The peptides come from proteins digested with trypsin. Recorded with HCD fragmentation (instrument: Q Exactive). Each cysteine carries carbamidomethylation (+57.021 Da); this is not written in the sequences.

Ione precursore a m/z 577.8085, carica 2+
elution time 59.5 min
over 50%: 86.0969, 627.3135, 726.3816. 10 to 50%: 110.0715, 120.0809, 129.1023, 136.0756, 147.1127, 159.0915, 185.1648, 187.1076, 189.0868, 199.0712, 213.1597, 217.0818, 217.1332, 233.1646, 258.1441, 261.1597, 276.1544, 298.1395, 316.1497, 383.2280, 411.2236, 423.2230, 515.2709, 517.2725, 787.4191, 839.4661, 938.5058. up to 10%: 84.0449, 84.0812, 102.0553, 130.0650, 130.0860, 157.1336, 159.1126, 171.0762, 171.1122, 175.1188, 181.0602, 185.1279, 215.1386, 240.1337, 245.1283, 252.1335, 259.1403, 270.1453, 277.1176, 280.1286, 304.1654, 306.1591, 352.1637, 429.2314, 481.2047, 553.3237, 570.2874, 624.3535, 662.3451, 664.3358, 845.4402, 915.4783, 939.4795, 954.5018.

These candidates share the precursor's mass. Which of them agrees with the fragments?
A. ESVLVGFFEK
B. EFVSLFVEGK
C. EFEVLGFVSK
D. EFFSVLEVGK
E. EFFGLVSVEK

Answer: A
Ion types: b and y; matched: 10 for A, 2 for B, 2 for C, 2 for D and 4 for E.

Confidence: 0.99
Peak labels: 86.0969 (imm(L/I)); 627.3135 (y5); 726.3816 (y6); 120.0809 (imm(F)); 298.1395 (b3-H2O); 839.4661 (y7); 199.0712 (b2-H2O); 316.1497 (b3); 423.2230 (y3); 411.2236 (b4-H2O); 217.0818 (b2); 185.1648 (internal-VL-CO); 187.1076 (internal-SV); 147.1127 (y1); 213.1597 (internal-VL); 276.1544 (y2); 189.0868 (a2); 129.1023 (y1-H2O); 258.1441 (y2-H2O); 352.1637 (internal-GFF); 102.0553 (a1); 570.2874 (y4); 277.1176 (internal-FE); 130.0860 (y1-NH3); 159.1126 (internal-SV-CO); 429.2314 (b4); 84.0449 (imm(E-H2O)); 84.0812 (imm(K-NH3)); 304.1654 (internal-VGF); 481.2047 (internal-GFFE)
Probably mixed in: LFVALTGIQYAGAHLR/3 at m/z 577.33, with 175.1188 (y1); 261.1597 (b2); 553.3237 (y5); 624.3535 (y6); 787.4191 (y7); 915.4783 (y8)